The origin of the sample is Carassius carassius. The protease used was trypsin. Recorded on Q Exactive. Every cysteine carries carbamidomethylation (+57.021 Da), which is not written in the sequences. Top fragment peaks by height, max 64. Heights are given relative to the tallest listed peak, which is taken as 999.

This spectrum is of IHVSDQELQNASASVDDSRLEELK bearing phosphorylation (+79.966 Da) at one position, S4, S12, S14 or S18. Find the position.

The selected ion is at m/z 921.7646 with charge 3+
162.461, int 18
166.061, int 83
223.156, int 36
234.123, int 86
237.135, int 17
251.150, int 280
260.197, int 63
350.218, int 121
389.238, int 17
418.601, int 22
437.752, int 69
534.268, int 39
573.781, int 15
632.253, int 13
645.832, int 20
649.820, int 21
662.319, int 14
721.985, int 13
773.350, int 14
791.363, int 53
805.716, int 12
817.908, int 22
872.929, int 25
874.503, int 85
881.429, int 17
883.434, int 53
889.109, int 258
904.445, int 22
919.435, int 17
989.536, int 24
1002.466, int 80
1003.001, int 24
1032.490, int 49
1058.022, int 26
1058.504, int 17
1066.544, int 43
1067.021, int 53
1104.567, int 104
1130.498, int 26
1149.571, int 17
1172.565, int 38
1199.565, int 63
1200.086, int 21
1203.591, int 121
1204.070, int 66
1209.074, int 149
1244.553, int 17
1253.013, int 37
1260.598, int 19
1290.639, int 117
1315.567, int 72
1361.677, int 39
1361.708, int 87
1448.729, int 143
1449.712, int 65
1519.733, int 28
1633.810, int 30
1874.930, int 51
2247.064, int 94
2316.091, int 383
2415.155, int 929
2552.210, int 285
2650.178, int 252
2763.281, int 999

Checked against b11 at 1315.567, y13 at 1448.729 and y20 at 2247.064: S4 fits, no fit for S12. A modification at S4 accounts for y11 at 1290.639, y13 at 1448.729 and y20 at 2247.064, whereas one at S14 does not. Looking at y9 at 1104.567, y11 at 1290.639 and y13 at 1448.729, the match is with S4, not with S18. Site = S4; peptide = IHVS[+79.9663]DQELQNASASVDDSRLEELK.

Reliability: secure, 99%
Annotation: 223.156: a2, 237.135: internal HV, 251.150: b2, 260.197: y2, 350.218: b3, 389.238: y3, 437.752: y7++, 534.268: b5-H3PO4, 573.781: b10-H3PO4++, 632.253: b5, 645.832: y11++, 662.319: b6-H3PO4, 791.363: b7-H3PO4, 872.929: y16-NH3++, 874.503: y7, 881.429: y16++, 889.109: precursor-H3PO4+++, 904.445: b8-H3PO4, 989.536: y8, 1032.490: b9-H3PO4, 1058.022: y19-NH3++, 1066.544: y19++, 1104.567: y9, 1130.498: b9, 1244.553: b10, 1290.639: y11, 1315.567: b11, 1361.677: y12, 1448.729: y13, 1519.733: y14, 1633.810: y15, 1874.930: y17, 2247.064: y20, 2316.091: y21-H3PO4, 2415.155: y22-H3PO4, 2552.210: y23-H3PO4, 2650.178: y23, 2763.281: precursor